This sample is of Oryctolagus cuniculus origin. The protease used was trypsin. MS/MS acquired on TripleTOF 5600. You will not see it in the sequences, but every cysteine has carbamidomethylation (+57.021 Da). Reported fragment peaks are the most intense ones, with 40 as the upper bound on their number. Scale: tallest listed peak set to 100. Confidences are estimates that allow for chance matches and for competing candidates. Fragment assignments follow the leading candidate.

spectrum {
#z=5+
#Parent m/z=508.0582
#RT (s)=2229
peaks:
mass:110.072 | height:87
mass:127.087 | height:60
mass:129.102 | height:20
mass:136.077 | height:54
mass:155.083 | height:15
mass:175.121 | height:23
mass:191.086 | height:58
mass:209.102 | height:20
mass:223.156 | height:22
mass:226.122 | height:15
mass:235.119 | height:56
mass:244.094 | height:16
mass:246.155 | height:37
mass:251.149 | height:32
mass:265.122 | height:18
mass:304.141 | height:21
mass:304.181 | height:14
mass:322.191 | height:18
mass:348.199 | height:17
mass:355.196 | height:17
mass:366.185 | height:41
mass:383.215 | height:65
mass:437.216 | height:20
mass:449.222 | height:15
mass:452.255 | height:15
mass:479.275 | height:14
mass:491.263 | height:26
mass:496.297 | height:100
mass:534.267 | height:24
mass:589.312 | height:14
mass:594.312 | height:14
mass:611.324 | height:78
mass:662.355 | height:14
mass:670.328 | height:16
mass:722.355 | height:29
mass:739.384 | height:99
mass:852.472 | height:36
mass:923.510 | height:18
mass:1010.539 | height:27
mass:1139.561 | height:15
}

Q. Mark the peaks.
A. [(175.121, "y1"), (246.155, "y2"), (383.215, "y3"), (496.297, "y4"), (611.324, "y5"), (739.384, "y6"), (852.472, "y7"), (923.510, "y8"), (1010.539, "y9"), (1139.561, "y10"), (670.328, "b7"), (366.185, "y3-NH3"), (479.275, "y4-NH3"), (722.355, "y6-NH3"), (155.083, "b2-CH4SO"), (191.086, "a2"), (209.102, "int. HA"), (223.156, "int. HL-CO"), (235.119, "int. PH"), (244.094, "int. QD"), (251.149, "int. HL"), (355.196, "int. PGLS"), (437.216, "int. HLAD"), (534.267, "int. PHLAD"), (589.312, "int. PGLSPH"), (110.072, "immonium H"), (136.077, "immonium Y")]

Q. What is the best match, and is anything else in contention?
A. M[Oxidation]APGLSPHLADKYESALQDLHAR (98%)

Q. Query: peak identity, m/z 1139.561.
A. m/z 1139.561, ion y10, the last 10 residues (ESALQDLHAR), charge 1+.

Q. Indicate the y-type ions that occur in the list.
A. y1, y2, y3, y4, y5, y6, y7, y8, y9 and y10.

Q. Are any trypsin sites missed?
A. Missed cleavage count: 1; located after K12.